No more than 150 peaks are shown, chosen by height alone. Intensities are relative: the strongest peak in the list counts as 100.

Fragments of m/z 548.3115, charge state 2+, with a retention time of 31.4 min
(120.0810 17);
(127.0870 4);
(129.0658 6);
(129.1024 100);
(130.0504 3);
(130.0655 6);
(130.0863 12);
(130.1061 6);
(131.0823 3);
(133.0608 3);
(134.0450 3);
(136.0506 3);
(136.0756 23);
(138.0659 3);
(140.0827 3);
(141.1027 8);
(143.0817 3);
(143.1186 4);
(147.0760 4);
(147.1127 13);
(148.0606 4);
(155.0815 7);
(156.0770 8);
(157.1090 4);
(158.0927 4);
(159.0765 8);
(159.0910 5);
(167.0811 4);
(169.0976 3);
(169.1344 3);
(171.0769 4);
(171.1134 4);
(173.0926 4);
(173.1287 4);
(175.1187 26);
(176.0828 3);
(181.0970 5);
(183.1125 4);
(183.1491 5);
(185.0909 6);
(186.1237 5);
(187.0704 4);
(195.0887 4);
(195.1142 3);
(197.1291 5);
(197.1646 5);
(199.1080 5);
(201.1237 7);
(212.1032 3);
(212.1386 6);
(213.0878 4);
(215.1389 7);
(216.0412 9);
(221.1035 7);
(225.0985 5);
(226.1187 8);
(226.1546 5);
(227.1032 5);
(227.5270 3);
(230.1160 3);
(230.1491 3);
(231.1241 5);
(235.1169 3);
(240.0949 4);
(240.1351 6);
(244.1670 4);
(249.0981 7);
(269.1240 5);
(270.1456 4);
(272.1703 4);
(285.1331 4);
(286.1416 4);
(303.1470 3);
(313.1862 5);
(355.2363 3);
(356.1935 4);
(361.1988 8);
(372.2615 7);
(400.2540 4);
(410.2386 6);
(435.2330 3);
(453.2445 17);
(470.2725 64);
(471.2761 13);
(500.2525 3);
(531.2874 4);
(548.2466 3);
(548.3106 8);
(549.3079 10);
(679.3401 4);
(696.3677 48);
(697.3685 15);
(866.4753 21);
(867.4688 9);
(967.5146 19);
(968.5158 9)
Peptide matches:
1) KTGLPEPPTR - 99%
Modified residues: none
Formula: C48H82N14O15
Theoretical neutral mass: 1094.6084 Da
Mass error: +0.0 ppm
Backbone bonds with an ion: 5 of 9
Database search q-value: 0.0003
From protein: Eukaryotic translation initiation factor 3 subunit A (TIF32, A0AAN4TEY9)
Location: 905-914
Fragment ions:
y1-H2O	157.1090
y1-NH3	158.0927
y1	175.1187
b2-H2O	212.1386
b2	230.1491
b3-NH3	270.1456
y3-NH3	356.1935
a4	372.2615
b4	400.2540
y4-NH3	453.2445
y4	470.2725
y4 13C	471.2761
precursor 2+	548.3106
y6-NH3	679.3401
y6	696.3677
y6 13C	697.3685
y8	866.4753
y9	967.5146
y9 13C	968.5158

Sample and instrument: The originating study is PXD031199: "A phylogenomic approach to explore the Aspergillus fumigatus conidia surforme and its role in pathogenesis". Experimental condition: material: conidial surface peptides (trypsin shaving); medium: potato dextrose agar. Enzymatic digestion was performed using trypsin. Measured on Q Exactive HF.